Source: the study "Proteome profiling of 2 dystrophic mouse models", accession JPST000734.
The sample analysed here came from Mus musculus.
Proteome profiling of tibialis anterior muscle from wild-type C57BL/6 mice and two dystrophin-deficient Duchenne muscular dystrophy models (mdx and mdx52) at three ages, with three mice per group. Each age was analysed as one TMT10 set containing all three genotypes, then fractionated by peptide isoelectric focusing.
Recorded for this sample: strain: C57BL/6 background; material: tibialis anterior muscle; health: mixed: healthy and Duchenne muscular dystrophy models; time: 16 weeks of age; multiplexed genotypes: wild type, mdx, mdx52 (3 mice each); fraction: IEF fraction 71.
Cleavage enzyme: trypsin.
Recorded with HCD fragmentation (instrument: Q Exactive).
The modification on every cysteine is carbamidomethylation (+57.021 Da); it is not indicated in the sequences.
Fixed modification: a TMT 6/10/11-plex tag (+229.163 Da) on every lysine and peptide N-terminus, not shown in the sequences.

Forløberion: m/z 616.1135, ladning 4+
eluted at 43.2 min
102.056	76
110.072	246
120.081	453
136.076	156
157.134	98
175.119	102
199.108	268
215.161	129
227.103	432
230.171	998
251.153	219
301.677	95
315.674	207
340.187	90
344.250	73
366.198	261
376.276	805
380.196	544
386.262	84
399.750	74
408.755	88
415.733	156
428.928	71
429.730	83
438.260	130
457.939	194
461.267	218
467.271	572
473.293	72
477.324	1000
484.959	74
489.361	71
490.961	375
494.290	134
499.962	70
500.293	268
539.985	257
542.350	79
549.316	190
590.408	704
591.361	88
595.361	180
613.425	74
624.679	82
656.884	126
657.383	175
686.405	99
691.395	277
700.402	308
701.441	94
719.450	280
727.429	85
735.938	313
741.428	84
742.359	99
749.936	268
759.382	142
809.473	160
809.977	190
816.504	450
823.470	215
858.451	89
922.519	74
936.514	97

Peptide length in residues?
15 residues.

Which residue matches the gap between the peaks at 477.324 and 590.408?
Measured gap 113.084 versus residue mass 113.084: a match to leucine or isoleucine (L/I).

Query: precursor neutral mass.
In daltons, 2460.425, from (m/z − 1.00728) × 4.

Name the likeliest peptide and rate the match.
RDEEVPKSVFPELTK
Reliability: very high, 99%
Could also be: none

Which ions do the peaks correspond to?
y1 (376.276); y2 (477.324); y3 (590.408); y4 (719.450); y5 (816.504); y5^2 (408.755); b2^2 (251.153); b3^2 (315.674); b4 (759.382); b4^2 (380.196); b5 (858.451); b5^2 (429.730); b7^2 (656.884); b7^3 (438.260); b8^2 (700.402); b8^3 (467.271); b9^2 (749.936); b9^3 (500.293); b10^2 (823.470); b10^3 (549.316); b12^2 (936.514); b12^3 (624.679); y4-18 (701.441); y5-18^2 (399.750); b4-17 (742.359); b8-18^2 (691.395); b9-17^2 (741.428); internal PE-28 (199.108); internal PE (227.103); internal PEL (340.187); internal PKS (542.350); imm(E) (102.056); imm(F) (120.081); cleaved tag (230.171); b7^2 13C (657.383)